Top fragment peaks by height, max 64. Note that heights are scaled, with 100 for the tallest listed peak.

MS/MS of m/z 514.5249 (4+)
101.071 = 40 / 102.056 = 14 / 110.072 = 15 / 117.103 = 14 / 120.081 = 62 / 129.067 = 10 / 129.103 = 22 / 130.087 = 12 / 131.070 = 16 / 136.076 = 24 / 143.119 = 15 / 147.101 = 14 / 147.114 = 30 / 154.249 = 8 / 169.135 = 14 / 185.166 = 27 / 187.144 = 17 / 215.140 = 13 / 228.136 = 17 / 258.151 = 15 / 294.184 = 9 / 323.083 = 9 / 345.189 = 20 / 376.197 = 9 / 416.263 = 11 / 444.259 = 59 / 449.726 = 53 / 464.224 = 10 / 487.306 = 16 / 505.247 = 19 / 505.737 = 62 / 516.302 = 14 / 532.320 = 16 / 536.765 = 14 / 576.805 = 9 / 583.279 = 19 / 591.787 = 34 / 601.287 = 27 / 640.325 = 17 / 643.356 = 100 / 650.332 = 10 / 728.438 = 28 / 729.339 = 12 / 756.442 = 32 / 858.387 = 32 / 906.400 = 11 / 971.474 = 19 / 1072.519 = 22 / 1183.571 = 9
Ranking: {"RSTVAQLVQTLEQHDAMK": "99%"}
PTMs: none
Calculated monoisotopic mass: 2054.0579 Da
Intensity explained: 58%
Backbone bonds with an ion: 12 of 17
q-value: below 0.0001
Order taken from the database: R1-T3, V8-Q9, D15-M17
Fragment matches: {"643.356": "b6", "444.259": "b4", "101.071": "imm. Q", "591.787": "y10-H2O^2", "756.442": "b7", "858.387": "y7", "147.114": "y1", "601.287": "y5", "1072.519": "y9", "129.103": "y1-H2O", "345.189": "b3", "971.474": "y8", "583.279": "y5-H2O", "228.136": "int. VQ", "187.144": "int. TL-CO", "131.070": "y2-NH3^2", "258.151": "b5^2", "110.072": "imm. H", "102.056": "imm. E", "536.765": "y9^2", "215.140": "int. TL", "729.339": "y6", "130.087": "y1-NH3", "416.263": "a4", "464.224": "y4", "650.332": "y11^2", "1183.571": "y10-NH3"}

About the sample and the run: This one is from Saccharomyces cerevisiae. Recorded for this sample: material: mitochondria; genotype: fmp40 deletion; method: Orbitrap Exploris 480, DDA positive mode. Digestion protease: trypsin. The technique used to fragment the peptides was HCD.